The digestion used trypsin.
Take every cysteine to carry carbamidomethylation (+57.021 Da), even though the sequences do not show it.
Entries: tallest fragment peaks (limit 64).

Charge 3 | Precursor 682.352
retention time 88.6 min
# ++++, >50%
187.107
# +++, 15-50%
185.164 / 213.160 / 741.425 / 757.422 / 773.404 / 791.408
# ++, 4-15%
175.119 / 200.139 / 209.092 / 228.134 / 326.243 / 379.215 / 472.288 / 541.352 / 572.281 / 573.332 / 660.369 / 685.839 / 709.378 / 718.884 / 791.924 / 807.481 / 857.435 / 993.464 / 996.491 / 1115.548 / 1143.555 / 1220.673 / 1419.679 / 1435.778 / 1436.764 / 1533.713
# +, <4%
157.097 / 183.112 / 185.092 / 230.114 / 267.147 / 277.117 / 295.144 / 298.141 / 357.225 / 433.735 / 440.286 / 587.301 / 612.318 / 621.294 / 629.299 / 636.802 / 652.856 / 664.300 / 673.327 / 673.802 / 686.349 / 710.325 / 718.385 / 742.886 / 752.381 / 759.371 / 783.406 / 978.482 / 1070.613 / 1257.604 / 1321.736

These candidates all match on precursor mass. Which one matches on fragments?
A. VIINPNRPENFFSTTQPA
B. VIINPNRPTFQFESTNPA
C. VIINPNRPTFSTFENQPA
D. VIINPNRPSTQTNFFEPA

VIINPNRPSTQTNFFEPA, choice D. Per candidate, the matched b and y ions number 5 for A, 5 for B, 5 for C and 8 for D.

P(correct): 99%
Peak assignments:
185.16  a2
187.11  y2
213.16  b2
298.14  y3-18
326.24  b3
440.29  b4
652.86  b12-17^2
709.38  b13-18^2
718.39  b13^2
718.88  b13^2 iso1
783.41  b14-17^2
791.92  b14^2
807.48  b7
1220.67  b11